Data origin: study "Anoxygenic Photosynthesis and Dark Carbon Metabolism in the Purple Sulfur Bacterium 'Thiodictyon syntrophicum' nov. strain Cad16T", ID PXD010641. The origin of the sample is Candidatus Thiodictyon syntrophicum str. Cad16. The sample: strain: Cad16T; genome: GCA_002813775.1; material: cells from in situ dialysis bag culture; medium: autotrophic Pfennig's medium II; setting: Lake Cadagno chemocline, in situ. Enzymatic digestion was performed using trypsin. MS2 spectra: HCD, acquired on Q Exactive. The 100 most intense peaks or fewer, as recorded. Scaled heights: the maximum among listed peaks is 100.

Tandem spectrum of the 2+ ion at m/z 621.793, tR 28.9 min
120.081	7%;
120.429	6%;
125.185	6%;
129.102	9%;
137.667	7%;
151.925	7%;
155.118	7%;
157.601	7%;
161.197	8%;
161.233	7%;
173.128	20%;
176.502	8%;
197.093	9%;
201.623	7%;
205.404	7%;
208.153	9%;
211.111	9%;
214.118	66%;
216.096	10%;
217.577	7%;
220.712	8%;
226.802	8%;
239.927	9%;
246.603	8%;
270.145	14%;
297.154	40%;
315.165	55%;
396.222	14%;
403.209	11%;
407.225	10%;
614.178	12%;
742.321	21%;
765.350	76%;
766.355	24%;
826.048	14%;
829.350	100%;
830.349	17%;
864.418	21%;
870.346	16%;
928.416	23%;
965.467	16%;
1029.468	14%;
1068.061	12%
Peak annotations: 742.321 = y6 | 829.350 = y7 +S | 928.416 = y8 +V | 1029.468 = y9 +T | 214.118 = b2 +VN | 315.165 = b3 +T | 765.350 = y7-64 | 864.418 = y8-64 | 965.467 = y9-64 | 197.093 = b2-17 | 297.154 = b3-18 | 396.222 = b4-18 | 216.096 = int(NT) | 120.081 = imm(F) | 766.355 = y7-64 13C | 830.349 = y7 13C
Top candidate: VNTVSGEFM(ox)SR
Reliability: very likely
Elemental formula: C51H83N15O19S | Intensity explained: 67% | Cleavages seen: 4 of 10 | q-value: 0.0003 | Species: Candidatus Thiodictyon | Measured neutral mass: 1241.571 Da